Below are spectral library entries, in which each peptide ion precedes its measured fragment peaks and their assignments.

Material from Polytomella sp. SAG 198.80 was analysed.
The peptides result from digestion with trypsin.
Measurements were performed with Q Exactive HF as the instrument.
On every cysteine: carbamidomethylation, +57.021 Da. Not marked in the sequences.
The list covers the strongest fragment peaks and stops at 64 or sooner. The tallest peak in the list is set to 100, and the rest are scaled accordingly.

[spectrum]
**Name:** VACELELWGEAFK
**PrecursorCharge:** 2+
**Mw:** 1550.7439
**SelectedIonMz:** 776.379
# M/Z,I(rel),ion
120.081,4,F immonium
133.043,5,C(cam) immonium
143.118,4,a2
171.113,4,b2
175.119,4,
200.139,8,
228.134,8,
247.144,5,
262.085,6,int. CE-CO
285.156,9,
290.080,16,int. CE
294.180,8,y2
331.143,8,b3
361.116,8,int. ACE
365.219,12,y3
369.177,4,
373.150,4,int. WGE
403.163,12,int. CEL
460.185,4,b4
469.773,8,
474.198,4,int. ACEL
488.318,7,
494.262,9,y4
527.284,5,
532.209,7,int. CELE
551.281,45,y5
577.320,6,
591.253,4,
615.275,4,
617.357,5,
633.347,7,
661.871,16,
686.311,4,
694.386,4,
702.320,6,
704.407,4,
716.349,4,
730.447,16,
737.359,70,y6
746.409,4,
749.390,5,
781.423,5,
799.389,5,
801.482,27,
833.398,4,
850.443,65,y7
859.423,16,
886.919,6,
938.544,76,
944.458,4,
961.471,11,y8-H2O
971.566,23,
979.485,77,y8
1023.506,5,
1053.569,67,
1065.623,8,
1082.652,62,
1092.571,100,y9
1152.637,66,
1203.586,20,
1221.610,43,y10
1265.708,17,
1322.741,68,
1381.628,22,
Estimated probability: 99%

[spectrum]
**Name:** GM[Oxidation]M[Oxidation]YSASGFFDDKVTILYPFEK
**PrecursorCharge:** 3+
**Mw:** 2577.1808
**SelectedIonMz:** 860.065
# M/Z,I(rel),ion
120.081,7,F immonium
124.039,5,
129.102,7,y1-H2O
136.076,4,Y immonium
147.113,4,y1
175.119,4,
187.144,2,int. TI-CO
188.038,4,
197.129,2,int. TI-H2O
199.181,3,
201.124,3,int. VT
205.064,7,b2
210.024,2,
210.623,3,
211.145,2,
215.139,2,int. TI
217.134,3,int. PF-CO
223.108,2,
226.119,2,
228.134,3,
229.118,2,
240.135,2,
242.150,3,
245.130,4,int. PF
258.144,6,y2-H2O
260.105,3,
261.158,3,
276.156,4,y2
283.111,5,
288.101,4,b3-CH4SO
303.914,3,
319.164,3,
352.099,9,b3
374.171,9,int. PFE
378.134,3,
423.225,5,y3
459.204,3,
487.167,4,
502.261,7,y4-H2O
504.321,4,
520.276,100,y4
543.289,8,
587.277,5,
616.290,5,
669.263,6,
683.335,33,y5
737.335,7,
784.360,7,
796.426,27,y6
800.452,13,
809.381,10,
836.385,12,
841.457,29,
946.419,15,
948.440,22,b17^2
953.468,12,
965.442,13,
991.441,14,
1010.555,71,y8
1033.021,40,
1043.479,54,
1109.622,33,y9
1160.597,20,
1165.559,15,
Estimated probability: 99%

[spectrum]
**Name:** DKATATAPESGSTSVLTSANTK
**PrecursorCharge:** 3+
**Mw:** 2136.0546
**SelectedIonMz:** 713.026
# M/Z,I(rel),ion
129.102,7,y1-H2O
136.076,3,
147.113,4,y1
175.119,6,
219.117,8,
226.119,6,b2-H2O
227.102,5,b2-NH3
244.128,9,b2
247.111,7,
261.157,3,
314.136,4,int. PES
315.167,4,b3
332.195,5,
345.176,4,y3-NH3
360.195,23,
362.204,8,y3
416.217,5,b4
428.262,19,
431.263,4,
433.241,9,y4
469.241,4,b5-H2O
473.272,6,
475.216,3,
487.251,6,b5
497.232,4,
502.267,3,y5-H2O
506.240,3,b11-H2O^2
520.273,26,y5
523.216,4,
530.288,7,
541.309,22,
554.274,4,
570.285,9,b6-H2O
582.250,5,
588.302,12,b6
621.320,65,y6
634.296,12,
641.318,18,b7-H2O
644.305,5,
657.301,8,
659.337,36,b7
660.806,8,
662.861,12,
702.339,7,b15^2
703.845,7,
705.336,10,
734.404,98,y7
748.343,19,
759.360,6,
833.456,35,
863.376,13,
873.518,12,
881.410,10,
902.499,16,y9-H2O
920.500,24,y9
950.410,100,
996.429,19,
1021.548,16,y10
1029.496,12,b11
1063.495,93,
1069.637,31,
1098.517,11,b12-H2O
1176.568,90,
1286.600,28,b14-H2O
Estimated probability: 99%

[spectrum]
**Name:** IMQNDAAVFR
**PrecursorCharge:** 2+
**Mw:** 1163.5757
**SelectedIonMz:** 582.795
# M/Z,I(rel),ion
104.053,1,M immonium
169.133,9,
175.119,3,y1
217.137,10,a2
226.081,1,
245.130,1,b2
260.106,2,int. MQ
301.114,1,int. NDA
305.160,3,y2-NH3
322.187,7,y2
341.104,3,
372.151,2,int. NDAA
404.230,1,y3-NH3
412.145,4,
421.255,9,y3
443.216,1,
451.727,12,y8-H2O^2
483.182,4,
492.291,16,y4
500.201,1,
508.743,1,
563.329,45,y5
661.318,2,
678.356,24,y6
684.557,2,
775.368,6,y7-NH3
792.398,77,y7
886.400,8,
903.431,54,y8-NH3
920.456,100,y8
931.447,5,
1016.453,4,
1051.496,37,y9
Estimated probability: 99%

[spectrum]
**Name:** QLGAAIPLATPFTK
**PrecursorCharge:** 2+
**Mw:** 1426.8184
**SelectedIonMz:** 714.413
# M/Z,I(rel),ion
110.071,4,
120.080,8,F immonium
129.102,5,y1-H2O
136.075,7,
175.118,7,
197.127,5,
214.153,6,a2
242.148,6,b2
248.158,4,y2
258.122,5,
261.155,4,
277.136,6,
282.160,7,
325.184,7,
348.165,5,
353.178,21,b4-NH3
366.174,19,
383.228,5,int. PLAT
424.216,11,b5-NH3
441.244,4,b5
476.280,4,
492.278,50,y4
536.315,8,b6-H2O
543.241,5,
550.260,5,
567.285,33,
575.338,9,
585.291,11,
593.326,7,y5
599.290,6,
600.832,12,
602.328,6,
636.275,4,
664.354,16,y6
684.338,5,
688.430,7,
690.337,11,
695.330,13,
701.378,4,
705.348,6,
725.330,5,
741.338,9,
749.372,9,
761.373,12,
765.393,29,
786.363,21,
835.496,26,b9
835.881,5,
845.434,6,
856.484,9,y8-H2O
863.424,6,
874.496,100,y8
892.430,14,
900.471,7,
909.460,9,
937.458,7,
950.526,93,
957.955,36,
970.583,8,
987.573,12,y9
1008.560,26,
1063.606,75,
1072.501,14,
1186.661,19,y12
Estimated probability: 99%